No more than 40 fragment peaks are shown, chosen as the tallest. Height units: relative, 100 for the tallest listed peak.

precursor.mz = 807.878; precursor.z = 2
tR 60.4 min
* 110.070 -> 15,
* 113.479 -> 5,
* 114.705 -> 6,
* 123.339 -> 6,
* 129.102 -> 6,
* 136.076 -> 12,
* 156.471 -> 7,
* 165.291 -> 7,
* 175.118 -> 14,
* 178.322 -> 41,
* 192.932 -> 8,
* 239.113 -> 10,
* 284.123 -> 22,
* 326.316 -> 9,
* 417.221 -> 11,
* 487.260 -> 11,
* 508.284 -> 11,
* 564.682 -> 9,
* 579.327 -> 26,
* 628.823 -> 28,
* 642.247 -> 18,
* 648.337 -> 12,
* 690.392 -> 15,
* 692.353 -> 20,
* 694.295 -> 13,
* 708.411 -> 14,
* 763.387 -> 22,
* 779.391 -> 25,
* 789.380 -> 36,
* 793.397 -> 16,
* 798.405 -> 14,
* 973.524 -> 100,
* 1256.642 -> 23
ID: EGGDPADPLAQFGGGAR (0.90)
Backbone bonds with an ion: 6 of 16 | Protein match: Peroxisomal membrane protein PEX16 (FGENESH: predicted gene_1.382, A0A0K3CBK6) | Location: 245-261 | Species: Rhodotorula toruloides | Residues the ladder does not order: E1-D4, P5-D7, P8-L9, Q11-F12, G13-A16
Labelled peaks: 175.118 is y1 | 284.123 is internal-DPA | 417.221 is y5 | 487.260 is y10++ | 628.823 is y13++ | 642.247 is b7 | 692.353 is y7 | 763.387 is y8 | 973.524 is y10 | 1256.642 is y13

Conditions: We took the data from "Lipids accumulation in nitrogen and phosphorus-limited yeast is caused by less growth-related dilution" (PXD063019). The study covers Yarrowia lipolytica and Rhodotorula toruloides. The proteins underwent trypsin digestion. Peptide fragmentation: HCD.